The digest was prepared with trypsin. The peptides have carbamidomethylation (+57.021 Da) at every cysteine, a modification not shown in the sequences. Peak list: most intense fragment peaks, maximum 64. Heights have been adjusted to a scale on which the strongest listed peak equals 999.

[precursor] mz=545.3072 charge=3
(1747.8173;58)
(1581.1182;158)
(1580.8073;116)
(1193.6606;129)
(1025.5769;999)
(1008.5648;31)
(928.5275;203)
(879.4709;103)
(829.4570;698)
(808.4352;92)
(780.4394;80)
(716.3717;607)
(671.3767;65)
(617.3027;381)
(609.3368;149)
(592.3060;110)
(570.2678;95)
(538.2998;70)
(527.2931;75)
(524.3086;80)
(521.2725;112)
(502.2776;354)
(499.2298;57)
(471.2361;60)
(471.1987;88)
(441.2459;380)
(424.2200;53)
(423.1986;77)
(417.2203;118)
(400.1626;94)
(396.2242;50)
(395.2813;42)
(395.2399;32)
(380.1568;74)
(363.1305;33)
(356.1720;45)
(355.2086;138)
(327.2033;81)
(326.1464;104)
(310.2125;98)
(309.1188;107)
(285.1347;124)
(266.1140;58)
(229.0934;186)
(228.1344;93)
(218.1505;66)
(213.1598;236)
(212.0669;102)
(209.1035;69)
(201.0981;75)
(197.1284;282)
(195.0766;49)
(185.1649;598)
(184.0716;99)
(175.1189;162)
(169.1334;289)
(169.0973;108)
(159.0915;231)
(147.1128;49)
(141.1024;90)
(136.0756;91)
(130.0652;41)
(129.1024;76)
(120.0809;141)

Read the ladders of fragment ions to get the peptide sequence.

The precursor is at m/z 545.3072, its charge is 3+, and its neutral mass is 1632.900 Da.

y ladder, starting at 19.018 for water plus a proton, read from the C-terminus:
y1 147.1128: +128.0950 = K
y2 218.1505: +71.0377 = A
y3 355.2086: +137.0581 = H
y4 502.2776: +147.0690 = F
y5 617.3027: +115.0251 = D
y6 716.3717: +99.0690 = V
y7 829.4570: +113.0853 = L/I
y8 928.5275: +99.0705 = V
y9 1025.5769: +97.0494 = P
y11 1193.6606: +168.0837 = a mass that would fit A + P
Beyond the last y ion, up to the whole peptide (MH+): 440.25 = unidentified residues

Take a proton (1.007) as the start and read the b series from the N-terminus:
b2 213.1598: +212.1525 = a mass that would fit L/I + V
b3 327.2033: +114.0435 = N
b4 441.2459: +114.0426 = N
b5 538.2998: +97.0539 = P
b6 609.3368: +71.0370 = A

Together the steps give {212.1525}NNPAPVLVDFHAK, with each open stretch written as its mass. Leu and Ile weigh the same, so both are written L.

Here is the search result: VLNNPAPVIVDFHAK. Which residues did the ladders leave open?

VL weighs 212.152, for the gap of 212.1525.
The whole peptide comes to 1632.899 Da, against 1632.900 measured.

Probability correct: 99%
Fragment annotation: 120.0809 is imm F, 129.1024 is y1-18, 141.1024 is PA-28 internal, 147.1128 is y1, 169.0973 is PA internal, 169.1334 is PV-28 internal, 185.1649 is a2, 197.1284 is PV internal, 201.0981 is NN-28 internal, 209.1035 is HA internal, 213.1598 is b2, 218.1505 is y2, 228.1344 is LN internal, 229.0934 is NN internal, 285.1347 is FH internal, 310.2125 is PVI internal, 326.1464 is NNP internal, 327.2033 is b3, 355.2086 is y3, 356.1720 is FHA internal, 400.1626 is DFH internal, 424.2200 is b4-17, 441.2459 is b4, 471.1987 is DFHA internal, 499.2298 is VDFH internal, 502.2776 is y4, 521.2725 is b5-17, 524.3086 is PVIVD internal, 538.2998 is b5, 592.3060 is b6-17, 609.3368 is b6, 617.3027 is y5, 671.3767 is PVIVDF internal, 716.3717 is y6, 829.4570 is y7, 928.5275 is y8, 1025.5769 is y9, 1193.6606 is y11